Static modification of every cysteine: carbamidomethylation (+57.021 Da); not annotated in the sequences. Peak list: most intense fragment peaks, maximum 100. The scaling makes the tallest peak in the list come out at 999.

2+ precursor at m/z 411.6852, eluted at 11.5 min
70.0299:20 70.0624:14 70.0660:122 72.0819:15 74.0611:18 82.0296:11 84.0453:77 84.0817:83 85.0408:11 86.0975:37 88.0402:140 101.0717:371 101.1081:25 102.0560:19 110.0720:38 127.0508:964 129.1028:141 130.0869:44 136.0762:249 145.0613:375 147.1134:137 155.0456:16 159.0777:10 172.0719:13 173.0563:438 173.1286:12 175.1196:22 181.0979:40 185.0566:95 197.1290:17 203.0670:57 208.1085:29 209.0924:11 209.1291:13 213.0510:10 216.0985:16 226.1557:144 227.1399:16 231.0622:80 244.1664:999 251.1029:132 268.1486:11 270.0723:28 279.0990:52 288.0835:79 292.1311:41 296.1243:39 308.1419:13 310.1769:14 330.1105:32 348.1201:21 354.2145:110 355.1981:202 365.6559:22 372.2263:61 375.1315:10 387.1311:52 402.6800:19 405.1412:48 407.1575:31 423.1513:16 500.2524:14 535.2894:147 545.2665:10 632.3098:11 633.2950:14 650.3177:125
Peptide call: GDDYQPK
Reliability: very high, 99%
Chemical formula: C35H51N9O14
Error: +0.4 ppm
Cleavages seen: 5 of 6
Peak annotations:
| m/z | ion |
|---|---|
| 147.1134 | y1 |
| 244.1664 | y2 |
| 372.2263 | y3 |
| 535.2894 | y4 |
| 268.1486 | y4^2 |
| 650.3177 | y5 |
| 173.0563 | b2 |
| 288.0835 | b3 |
| 129.1028 | y1-H2O |
| 130.0869 | y1-NH3 |
| 226.1557 | y2-H2O |
| 227.1399 | y2-NH3 |
| 354.2145 | y3-H2O |
| 355.1981 | y3-NH3 |
| 632.3098 | y5-H2O |
| 633.2950 | y5-NH3 |
| 155.0456 | b2-H2O |
| 270.0723 | b3-H2O |
| 145.0613 | a2 |
| 402.6800 | p-H2O^2 |
| 203.0670 | internal-DD-CO |
| 231.0622 | internal-DD |
| 251.1029 | internal-DY-CO |
| 279.0990 | internal-DY |
| 292.1311 | internal-YQ |
| 407.1575 | internal-DYQ |
| 70.0660 | P immonium |
| 84.0453 | Q-NH3 immonium |
| 84.0817 | K-NH3 immonium |
| 88.0402 | D immonium |
| 101.0717 | Q immonium |
| 101.1081 | K immonium |
| 136.0762 | Y immonium |

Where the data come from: In terms of species, the sample is from Fusarium graminearum. Conditions of this sample: extract: stress granule-enriched fraction. Peptides were generated by digestion with trypsin. Instrument = Q Exactive.